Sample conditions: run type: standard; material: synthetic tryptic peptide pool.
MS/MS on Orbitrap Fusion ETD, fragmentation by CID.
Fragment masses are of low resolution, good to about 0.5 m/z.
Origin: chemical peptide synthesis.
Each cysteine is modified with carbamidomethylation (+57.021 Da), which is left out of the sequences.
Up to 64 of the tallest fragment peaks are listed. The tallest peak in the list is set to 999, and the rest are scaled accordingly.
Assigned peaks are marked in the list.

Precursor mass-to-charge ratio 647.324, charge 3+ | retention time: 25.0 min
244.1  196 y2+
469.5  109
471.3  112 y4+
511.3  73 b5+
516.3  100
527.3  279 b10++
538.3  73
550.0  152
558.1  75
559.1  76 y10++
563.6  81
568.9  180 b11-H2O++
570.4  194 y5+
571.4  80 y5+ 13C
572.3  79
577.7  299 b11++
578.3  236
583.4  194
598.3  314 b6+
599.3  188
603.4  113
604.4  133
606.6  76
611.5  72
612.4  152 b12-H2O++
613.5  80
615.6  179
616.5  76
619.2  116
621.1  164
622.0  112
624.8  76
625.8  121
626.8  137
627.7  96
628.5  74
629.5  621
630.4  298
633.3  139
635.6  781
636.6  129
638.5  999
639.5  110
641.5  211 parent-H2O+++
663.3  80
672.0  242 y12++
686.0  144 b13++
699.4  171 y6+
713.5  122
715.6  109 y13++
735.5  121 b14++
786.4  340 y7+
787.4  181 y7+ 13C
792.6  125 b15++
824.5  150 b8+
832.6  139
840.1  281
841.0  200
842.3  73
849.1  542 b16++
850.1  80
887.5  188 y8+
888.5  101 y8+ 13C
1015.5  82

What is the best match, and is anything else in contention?
GPEKVSPENDTSEVNLPK (near certain, 99%)

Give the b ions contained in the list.
b5, b6, b8, b10, b11, b13, b14, b15 and b16.

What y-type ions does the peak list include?
y2, y4, y5, y6, y7, y8, y10, y12 and y13.